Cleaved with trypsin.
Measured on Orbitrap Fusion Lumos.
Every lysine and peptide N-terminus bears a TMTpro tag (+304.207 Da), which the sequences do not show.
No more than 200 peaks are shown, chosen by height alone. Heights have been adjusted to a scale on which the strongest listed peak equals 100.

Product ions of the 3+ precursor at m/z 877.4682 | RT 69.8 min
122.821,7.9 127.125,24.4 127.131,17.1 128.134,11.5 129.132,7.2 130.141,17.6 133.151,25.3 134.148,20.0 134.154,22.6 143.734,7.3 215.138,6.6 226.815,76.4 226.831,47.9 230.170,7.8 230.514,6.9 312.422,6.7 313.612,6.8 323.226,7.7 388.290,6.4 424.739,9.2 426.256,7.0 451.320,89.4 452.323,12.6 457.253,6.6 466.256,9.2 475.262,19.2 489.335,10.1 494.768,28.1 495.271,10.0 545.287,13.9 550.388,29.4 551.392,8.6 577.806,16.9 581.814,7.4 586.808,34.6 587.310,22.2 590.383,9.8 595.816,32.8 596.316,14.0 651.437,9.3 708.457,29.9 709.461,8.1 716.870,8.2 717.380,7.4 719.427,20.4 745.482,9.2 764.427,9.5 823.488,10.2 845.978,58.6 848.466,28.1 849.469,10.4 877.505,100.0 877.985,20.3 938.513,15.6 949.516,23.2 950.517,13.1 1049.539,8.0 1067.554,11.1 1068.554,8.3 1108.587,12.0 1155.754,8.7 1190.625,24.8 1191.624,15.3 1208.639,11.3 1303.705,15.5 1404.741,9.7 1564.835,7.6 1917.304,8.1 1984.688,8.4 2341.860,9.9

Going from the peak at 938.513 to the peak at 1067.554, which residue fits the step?
Here the gap is 129.041, a match for glutamate (E) with its residue mass of 129.043.

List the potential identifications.
ALTEETGTTIEIEDDGTVK (0.99)

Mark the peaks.
451.32 [y1 +K], 550.39 [y2 +V], 651.44 [y3 +T], 708.46 [y4 +G], 823.49 [y5 +D], 938.51 [y6 +D], 1067.55 [y7 +E], 489.34 [b2 +AL], 590.38 [b3 +T], 719.43 [b4 +E], 848.47 [b5 +E], 949.52 [b6 +T], 1208.64 [b9 +GTT], 1049.54 [y7-H2O], 581.81 [y8-H2O²⁺], 1404.74 [y10-H2O], 1190.63 [b9-H2O], 1303.71 [b10-H2O], 215.14 [int(LT)], 127.13 [reporter ion], 127.13 [reporter ion], 128.13 [reporter ion], 129.13 [reporter ion], 130.14 [reporter ion], 133.15 [reporter ion], 134.15 [reporter ion], 134.15 [reporter ion], 452.32 [y1 isotope], 551.39 [y2 isotope], 709.46 [y4 isotope], 849.47 [b5 isotope], 950.52 [b6 isotope], 1068.55 [y7 isotope], 1191.62 [b9-H2O isotope]